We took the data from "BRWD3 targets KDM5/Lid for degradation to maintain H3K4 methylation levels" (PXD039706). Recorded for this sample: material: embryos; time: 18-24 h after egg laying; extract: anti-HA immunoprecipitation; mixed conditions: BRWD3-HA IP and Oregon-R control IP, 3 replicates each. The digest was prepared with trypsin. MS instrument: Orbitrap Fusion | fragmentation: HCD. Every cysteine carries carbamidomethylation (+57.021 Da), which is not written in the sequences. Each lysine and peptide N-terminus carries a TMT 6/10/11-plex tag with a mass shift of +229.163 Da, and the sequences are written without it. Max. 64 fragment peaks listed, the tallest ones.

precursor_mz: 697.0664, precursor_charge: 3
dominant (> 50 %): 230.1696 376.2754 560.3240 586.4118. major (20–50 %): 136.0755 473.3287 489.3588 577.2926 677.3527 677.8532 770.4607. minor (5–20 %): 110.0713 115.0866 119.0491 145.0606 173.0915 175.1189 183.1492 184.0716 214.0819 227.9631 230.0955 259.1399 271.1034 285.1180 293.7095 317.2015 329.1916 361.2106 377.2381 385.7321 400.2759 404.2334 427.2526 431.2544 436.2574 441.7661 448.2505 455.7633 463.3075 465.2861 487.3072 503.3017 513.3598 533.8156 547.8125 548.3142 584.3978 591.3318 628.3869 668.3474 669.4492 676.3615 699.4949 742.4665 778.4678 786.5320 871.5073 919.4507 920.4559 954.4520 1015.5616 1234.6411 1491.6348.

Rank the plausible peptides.
SSVGPLTGSGSGSSLPIK
P(correct): 0.99

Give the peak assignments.
230.17 is intact tag; 293.71 is y(3)^2; 317.20 is b(1); 376.28 is y(1); 404.23 is b(2); 489.36 is y(2); 503.30 is b(3); 560.32 is b(4); 586.41 is y(3); 699.49 is y(4); 742.47 is a(6); 770.46 is b(6); 786.53 is y(5); 871.51 is b(7); 1015.56 is b(9)